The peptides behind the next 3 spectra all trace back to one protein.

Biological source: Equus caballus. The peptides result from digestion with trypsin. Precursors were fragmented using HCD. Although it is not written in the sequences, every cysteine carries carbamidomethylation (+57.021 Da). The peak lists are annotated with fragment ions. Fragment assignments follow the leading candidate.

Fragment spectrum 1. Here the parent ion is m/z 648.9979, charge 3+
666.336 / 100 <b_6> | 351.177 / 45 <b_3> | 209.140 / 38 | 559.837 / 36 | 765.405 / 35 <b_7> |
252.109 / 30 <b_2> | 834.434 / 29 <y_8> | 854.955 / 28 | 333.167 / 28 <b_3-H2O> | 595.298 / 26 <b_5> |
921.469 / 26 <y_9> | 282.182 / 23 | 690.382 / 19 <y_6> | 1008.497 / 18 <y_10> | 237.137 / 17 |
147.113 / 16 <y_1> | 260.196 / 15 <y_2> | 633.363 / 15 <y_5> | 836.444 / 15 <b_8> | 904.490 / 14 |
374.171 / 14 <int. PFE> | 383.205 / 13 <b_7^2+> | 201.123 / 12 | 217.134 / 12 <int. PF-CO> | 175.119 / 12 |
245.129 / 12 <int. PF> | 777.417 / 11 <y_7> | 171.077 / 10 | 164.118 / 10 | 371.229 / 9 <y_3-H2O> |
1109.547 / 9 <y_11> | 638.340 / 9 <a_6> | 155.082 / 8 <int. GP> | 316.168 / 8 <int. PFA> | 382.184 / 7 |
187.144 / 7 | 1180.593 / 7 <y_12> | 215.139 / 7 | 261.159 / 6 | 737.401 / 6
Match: HNVPFAVATSSGSGPFELK (prob. 0.99)

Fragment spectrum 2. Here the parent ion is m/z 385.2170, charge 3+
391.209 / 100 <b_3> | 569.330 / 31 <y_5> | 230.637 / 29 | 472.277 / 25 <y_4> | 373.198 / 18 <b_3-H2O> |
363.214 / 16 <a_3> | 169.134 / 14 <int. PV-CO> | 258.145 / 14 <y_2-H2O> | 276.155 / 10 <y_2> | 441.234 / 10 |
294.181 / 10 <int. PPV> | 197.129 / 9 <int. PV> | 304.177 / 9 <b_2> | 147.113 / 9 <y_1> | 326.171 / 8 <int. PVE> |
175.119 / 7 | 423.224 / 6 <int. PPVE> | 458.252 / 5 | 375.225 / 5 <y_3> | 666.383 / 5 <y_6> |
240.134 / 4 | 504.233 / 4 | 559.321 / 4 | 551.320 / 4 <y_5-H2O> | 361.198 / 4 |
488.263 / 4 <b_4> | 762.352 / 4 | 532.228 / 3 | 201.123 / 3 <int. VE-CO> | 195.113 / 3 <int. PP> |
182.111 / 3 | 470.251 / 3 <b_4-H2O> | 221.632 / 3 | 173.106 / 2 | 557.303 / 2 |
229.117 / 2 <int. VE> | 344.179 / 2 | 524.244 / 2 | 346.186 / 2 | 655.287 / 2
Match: RFSPPPPVEK (prob. 0.99)

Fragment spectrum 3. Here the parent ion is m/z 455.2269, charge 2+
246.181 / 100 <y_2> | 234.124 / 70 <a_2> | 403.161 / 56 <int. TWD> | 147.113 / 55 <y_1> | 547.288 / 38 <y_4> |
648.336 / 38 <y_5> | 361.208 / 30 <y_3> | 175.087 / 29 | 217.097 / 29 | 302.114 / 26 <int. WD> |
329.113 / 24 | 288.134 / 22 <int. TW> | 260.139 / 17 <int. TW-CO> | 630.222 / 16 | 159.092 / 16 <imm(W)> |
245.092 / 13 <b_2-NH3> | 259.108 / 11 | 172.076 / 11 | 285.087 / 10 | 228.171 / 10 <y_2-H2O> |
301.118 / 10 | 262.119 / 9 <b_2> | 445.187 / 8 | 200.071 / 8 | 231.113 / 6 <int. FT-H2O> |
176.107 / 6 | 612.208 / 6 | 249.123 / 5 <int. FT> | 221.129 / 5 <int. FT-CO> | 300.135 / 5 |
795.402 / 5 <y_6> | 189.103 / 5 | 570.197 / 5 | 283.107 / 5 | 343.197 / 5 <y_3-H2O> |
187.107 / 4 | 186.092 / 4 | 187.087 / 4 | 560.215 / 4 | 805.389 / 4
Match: NFTWDVK (prob. 0.99)

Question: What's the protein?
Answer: Pseudouridine 5'-phosphatase (PUDP, F6Q1R8).

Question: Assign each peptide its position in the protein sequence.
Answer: NFTWDVK (43-49), HNVPFAVATSSGSGPFELK (108-126), RFSPPPPVEK (164-173).

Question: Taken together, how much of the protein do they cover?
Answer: Of 239 residues, they cover 36 (15%).